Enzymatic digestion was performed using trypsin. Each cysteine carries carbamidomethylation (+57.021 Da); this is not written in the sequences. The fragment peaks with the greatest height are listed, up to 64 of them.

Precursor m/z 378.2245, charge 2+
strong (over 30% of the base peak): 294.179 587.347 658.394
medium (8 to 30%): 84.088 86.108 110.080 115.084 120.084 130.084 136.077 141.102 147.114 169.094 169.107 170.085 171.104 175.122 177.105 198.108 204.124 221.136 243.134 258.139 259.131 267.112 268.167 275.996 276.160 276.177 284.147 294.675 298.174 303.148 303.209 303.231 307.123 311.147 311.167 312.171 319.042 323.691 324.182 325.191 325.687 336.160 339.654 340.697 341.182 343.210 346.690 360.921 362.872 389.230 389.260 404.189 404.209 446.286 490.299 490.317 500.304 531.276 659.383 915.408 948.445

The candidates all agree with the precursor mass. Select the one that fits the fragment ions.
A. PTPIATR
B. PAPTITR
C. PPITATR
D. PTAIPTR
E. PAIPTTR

Candidate B, PAPTITR. Tally of matched b and y ions: 3 for A, 8 for B, 3 for C, 3 for D and 6 for E.

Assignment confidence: very high, 99%
Fragment assignments: 141.10 a2+, 169.09 b2+, 175.12 y1+, 259.13 y2-NH3+, 276.16 y2+, 294.18 y5++, 294.68 y5++ 13C, 389.26 y3+, 490.30 y4+, 587.35 y5+, 658.39 y6+